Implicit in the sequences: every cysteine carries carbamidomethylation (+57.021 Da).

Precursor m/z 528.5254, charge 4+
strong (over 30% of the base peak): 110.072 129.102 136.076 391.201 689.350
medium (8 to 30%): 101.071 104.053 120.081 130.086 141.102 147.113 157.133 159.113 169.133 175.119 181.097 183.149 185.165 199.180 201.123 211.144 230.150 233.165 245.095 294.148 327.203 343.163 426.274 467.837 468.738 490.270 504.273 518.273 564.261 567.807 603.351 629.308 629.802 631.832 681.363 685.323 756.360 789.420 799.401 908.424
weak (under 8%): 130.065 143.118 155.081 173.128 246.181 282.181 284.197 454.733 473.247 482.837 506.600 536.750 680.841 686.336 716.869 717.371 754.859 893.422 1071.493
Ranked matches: {"KLYEQHHVVQDMLVPM(+15.99)K": "confident, 99%"}
Mods: oxidation on M16
Calculated mass: 2110.0704 Da
Explained intensity: 59%
Bonds covered: 10 of 16
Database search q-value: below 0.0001
Protein's organism: Homo sapiens
Neutral mass: 2110.072 Da
Order taken from the database: K1-H7
Peak labels:
- 391.201: y3
- 129.102: y1-H2O
- 689.350: b11++
- 110.072: H immonium
- 136.076: Y immonium
- 327.203: y3-CH4SO
- 104.053: M immonium
- 147.113: y1
- 490.270: y4
- 245.095: int. PM(+15.99)
- 518.273: b8++
- 130.086: y1-NH3
- 468.738: b7++
- 294.148: y2
- 426.274: y4-CH4SO
- 101.071: Q immonium
- 603.351: y5
- 567.807: b9++
- 230.150: y2-CH4SO
- 631.832: b10++
- 343.163: int. VQD
- 680.841: b11-NH3++
- 473.247: y4-NH3
- 717.371: y6-NH3

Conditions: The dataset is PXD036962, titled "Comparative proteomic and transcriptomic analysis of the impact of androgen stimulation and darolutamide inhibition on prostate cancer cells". This sample is of Homo sapiens origin. The sample: strain: VCaP; material: prostate cancer cell line. Digestion was done with trypsin. Acquisition: HCD on Q Exactive Plus.